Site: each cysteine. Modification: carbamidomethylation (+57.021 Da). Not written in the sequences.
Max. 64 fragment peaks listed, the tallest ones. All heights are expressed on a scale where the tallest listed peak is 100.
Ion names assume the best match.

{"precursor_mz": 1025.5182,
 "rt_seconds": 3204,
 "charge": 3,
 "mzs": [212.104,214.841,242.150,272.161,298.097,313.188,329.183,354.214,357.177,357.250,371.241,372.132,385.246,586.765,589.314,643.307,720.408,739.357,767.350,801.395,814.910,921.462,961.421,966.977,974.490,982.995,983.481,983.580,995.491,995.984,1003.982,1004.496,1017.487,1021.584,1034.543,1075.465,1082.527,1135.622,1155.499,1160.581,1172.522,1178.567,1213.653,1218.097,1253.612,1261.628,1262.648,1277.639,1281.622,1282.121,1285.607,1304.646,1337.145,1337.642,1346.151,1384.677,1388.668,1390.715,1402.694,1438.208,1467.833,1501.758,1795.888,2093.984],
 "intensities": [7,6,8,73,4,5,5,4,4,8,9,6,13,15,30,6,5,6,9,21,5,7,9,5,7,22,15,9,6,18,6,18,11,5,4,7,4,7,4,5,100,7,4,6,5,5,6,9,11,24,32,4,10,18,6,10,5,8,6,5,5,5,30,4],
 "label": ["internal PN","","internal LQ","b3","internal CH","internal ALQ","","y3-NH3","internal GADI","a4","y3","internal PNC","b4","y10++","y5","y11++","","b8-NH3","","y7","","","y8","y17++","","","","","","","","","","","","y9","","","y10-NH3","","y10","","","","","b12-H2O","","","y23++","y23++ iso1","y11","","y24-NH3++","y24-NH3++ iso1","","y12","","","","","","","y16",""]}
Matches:
1. SLALQGADIICHPSNLVLPNCPDSMPVR [0.90]
PTMs: only the fixed ones | Chemical formula: C131H216N38O41S3 | Calculated monoisotopic mass: 3073.5147 Da | Precursor error: +5.9 ppm | Share of listed intensity explained: 65% | Bond coverage: 13 of 27 | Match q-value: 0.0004 | From protein: Putative N-carbamoyl-D-amino acid hydrolase (NITINOP_3272, A0A0S4L0R6) | Position in protein: 153-180

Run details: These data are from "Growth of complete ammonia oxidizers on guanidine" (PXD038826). Origin (species): Candidatus Nitrospira inopinata. Proteomics of the comammox bacterium Nitrospira inopinata grown on guanidine or ammonium as sole substrate. The design compares protein expression between the two substrate treatments, with replicate cultures. Cells lysed in urea/thiourea, reduced with DTT, alkylated with iodoacetamide, trypsin digested, desalted on C18 ZipTips; nanoLC-MS on Q Exactive HF, Orbitrap MS 350-1550 m/z at 120,000 resolution. The proteins underwent trypsin digestion. Precursors were fragmented using HCD; instrument: Q Exactive HF.